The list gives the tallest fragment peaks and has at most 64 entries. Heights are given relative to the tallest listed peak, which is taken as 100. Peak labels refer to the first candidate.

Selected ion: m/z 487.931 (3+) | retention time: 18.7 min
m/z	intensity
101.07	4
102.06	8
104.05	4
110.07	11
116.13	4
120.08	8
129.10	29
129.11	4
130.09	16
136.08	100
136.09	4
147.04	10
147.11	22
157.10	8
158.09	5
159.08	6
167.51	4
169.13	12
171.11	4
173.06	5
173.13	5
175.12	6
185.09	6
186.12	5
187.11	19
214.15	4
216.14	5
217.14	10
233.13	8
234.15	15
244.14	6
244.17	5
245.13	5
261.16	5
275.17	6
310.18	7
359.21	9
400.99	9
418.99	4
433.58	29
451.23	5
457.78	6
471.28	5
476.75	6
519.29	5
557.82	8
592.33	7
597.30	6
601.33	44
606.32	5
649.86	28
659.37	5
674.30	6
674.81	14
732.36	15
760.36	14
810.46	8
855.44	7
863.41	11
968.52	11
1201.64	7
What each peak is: 101.07 (immonium Q), 102.06 (immonium E), 129.10 (y_1-H2O), 129.11 (immonium R), 130.09 (y_1-NH3), 136.08 (immonium Y), 147.11 (y_1), 157.10 (int(PS-CO)), 159.08 (int(SA)), 185.09 (int(PS)), 216.14 (y_2-H2O), 233.13 (a_2), 234.15 (y_2), 433.58 (y_12(3+)), 457.78 (y_8(2+)), 557.82 (y_10(2+)), 592.33 (y_11-H2O(2+)), 601.33 (y_11(2+)), 606.32 (b_11-NH3(2+)), 649.86 (y_12(2+)), 659.37 (y_6), 1201.64 (y_11)
Candidate: YPSAEVRPSQLSK
Assignment confidence: almost certain, 99%
Elemental formula: C64H104N18O21 | Calculated mass: 1460.7623 Da | Intensity explained: 56% | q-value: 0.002 | Protein match: Cardiolipin synthase (CMP-forming) (CRD1, Q07560) | Protein positions: 199-211 | Neutral mass: 1460.771 Da

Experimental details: Species sampled: Saccharomyces cerevisiae. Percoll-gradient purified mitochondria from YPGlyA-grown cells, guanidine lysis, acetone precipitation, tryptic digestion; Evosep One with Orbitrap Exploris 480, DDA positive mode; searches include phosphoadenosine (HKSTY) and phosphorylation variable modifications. Peptides were generated by digestion with trypsin. MS2 fragmentation method: HCD.